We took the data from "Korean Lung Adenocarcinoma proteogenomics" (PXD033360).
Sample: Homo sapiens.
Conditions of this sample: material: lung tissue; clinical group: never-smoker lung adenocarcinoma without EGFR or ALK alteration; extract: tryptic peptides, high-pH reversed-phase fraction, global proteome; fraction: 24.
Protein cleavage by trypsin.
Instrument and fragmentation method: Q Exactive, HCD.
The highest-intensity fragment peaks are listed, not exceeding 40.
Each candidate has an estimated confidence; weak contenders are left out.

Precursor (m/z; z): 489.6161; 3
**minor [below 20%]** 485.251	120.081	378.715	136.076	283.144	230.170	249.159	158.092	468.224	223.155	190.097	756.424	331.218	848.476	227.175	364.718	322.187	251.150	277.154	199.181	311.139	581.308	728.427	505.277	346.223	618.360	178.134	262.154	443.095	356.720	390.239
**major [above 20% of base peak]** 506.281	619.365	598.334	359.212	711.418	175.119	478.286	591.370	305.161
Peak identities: y1 (175.119), y2 (322.187), y3 (485.251), y4 (598.334), y5 (711.418), y6 (848.476), b1 (359.212), b2 (506.281), b3 (619.365), b4 (756.424), b4 2+ (378.715), y1-NH3 (158.092), y2-NH3 (305.161), y3-NH3 (468.224), y4-NH3 (581.308), a1 (331.218), a2 (478.286), a3 (591.370), a4 (728.427), internal IL-CO (199.181), internal IH-CO (223.155), internal IL (227.175), internal LY-CO (249.159), internal IH (251.150), internal LY (277.154), internal YF-CO (283.144), internal YF (311.139), internal ILY (390.239), immonium F (120.081), immonium Y (136.076), intact tag (230.170)
Likeliest peptide: [TMT6plex]-EFIHILYFR (99%)
Elemental formula: C70[13C]4H108N15[15N]O15 | Monoisotopic mass: 1465.8285 Da | Intensity explained: 95% | Bonds covered: 8 of 8 | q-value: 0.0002 | Taxon: Homo sapiens | Precursor neutral mass: 1465.826 Da